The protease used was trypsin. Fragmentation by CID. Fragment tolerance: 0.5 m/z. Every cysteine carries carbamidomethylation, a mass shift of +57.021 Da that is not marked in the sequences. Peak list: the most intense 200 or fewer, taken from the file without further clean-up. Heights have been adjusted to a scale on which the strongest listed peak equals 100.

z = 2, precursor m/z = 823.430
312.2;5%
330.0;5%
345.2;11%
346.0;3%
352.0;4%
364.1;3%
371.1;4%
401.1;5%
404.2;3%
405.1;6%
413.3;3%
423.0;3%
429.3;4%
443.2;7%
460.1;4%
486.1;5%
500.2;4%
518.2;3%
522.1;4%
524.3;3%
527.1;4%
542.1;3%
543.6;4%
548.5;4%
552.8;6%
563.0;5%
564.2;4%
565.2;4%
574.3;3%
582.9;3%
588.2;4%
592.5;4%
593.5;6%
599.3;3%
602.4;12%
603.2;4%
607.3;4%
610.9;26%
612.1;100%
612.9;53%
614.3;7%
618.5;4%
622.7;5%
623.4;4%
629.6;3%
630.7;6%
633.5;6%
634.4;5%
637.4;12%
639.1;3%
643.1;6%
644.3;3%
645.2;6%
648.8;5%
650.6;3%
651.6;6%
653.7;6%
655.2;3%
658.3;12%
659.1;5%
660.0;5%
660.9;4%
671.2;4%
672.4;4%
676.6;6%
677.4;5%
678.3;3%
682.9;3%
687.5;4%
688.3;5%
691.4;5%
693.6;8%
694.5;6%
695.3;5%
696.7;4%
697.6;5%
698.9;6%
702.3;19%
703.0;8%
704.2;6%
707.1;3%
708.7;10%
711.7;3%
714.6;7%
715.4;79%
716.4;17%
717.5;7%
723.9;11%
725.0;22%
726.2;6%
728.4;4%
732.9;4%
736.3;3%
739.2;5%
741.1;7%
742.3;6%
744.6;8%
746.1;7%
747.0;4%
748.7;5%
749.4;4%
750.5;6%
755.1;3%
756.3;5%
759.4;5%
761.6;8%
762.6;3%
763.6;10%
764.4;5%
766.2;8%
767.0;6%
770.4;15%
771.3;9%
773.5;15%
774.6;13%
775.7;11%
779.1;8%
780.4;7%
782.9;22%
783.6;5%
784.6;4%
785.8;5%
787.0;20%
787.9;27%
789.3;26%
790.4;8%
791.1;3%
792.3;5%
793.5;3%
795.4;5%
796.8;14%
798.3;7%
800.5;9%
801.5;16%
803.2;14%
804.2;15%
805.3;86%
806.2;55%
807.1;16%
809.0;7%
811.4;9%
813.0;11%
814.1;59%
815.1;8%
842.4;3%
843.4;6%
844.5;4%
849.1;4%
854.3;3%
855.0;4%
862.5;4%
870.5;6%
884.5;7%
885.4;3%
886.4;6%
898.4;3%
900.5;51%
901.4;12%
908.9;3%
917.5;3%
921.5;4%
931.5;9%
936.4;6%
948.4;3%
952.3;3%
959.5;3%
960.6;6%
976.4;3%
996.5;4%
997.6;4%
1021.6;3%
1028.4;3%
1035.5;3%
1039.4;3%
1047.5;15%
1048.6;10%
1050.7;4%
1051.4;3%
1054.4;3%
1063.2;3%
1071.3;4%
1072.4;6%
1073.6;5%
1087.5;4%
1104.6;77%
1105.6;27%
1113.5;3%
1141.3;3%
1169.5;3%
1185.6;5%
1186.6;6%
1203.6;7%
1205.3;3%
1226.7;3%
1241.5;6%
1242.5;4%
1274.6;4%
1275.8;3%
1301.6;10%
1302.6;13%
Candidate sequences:
  IEEAVGFGKPSADVAR (99%)
Chemical formula: C72H116N20O24
Precursor neutral mass: 1644.845 Da
Stretches of unproven order: I1-E2, E3-A4, G8-K9, P10-D13, V14-R16
Identified fragments:
* 345.2 = y3+
* 599.3 = b6+
* 602.4 = y12++
* 702.3 = y14++
* 715.4 = y7+
* 716.4 = y7+ iso1
* 814.1 = precursor-H2O++
* 900.5 = y9+
* 901.4 = y9+ iso1
* 931.5 = b9+
* 1047.5 = y10+
* 1048.6 = y10+ iso1
* 1104.6 = y11+
* 1105.6 = y11+ iso1
* 1203.6 = y12+
* 1301.6 = b13+